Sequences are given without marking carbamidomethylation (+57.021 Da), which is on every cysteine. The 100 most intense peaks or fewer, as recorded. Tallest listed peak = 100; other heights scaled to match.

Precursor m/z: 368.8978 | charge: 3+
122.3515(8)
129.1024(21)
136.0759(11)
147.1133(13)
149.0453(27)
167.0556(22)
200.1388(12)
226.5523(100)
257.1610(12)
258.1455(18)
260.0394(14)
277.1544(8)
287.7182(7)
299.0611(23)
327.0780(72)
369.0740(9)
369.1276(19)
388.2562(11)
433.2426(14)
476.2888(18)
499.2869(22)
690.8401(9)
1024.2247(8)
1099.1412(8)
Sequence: AKLYIQIQK, probability 0.99
Formula: C52H89N13O13; Calculated monoisotopic mass: 1103.6703 Da; Matched intensity: 28%; Bonds covered: 4 of 8; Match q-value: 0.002; Source protein: ABC transporter substrate-binding protein (NA23_03665, A0AAI8CK95); Order taken from the database: A1-K2, L3-Y4, I5-Q6, I7-Q8
Annotated peaks:
  129.10 y1-18
  136.08 imm. Y
  147.11 y1
  200.14 b2
  257.16 y2-18
  258.15 y2-17
  388.26 y3
  476.29 b4
  499.29 y4-17

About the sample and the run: The biological material was derived from Fervidobacterium islandicum. Sample details: strain: H-21; genome: CP126499. Proteolytic enzyme: trypsin. The instrument in this experiment was Orbitrap Exploris 480.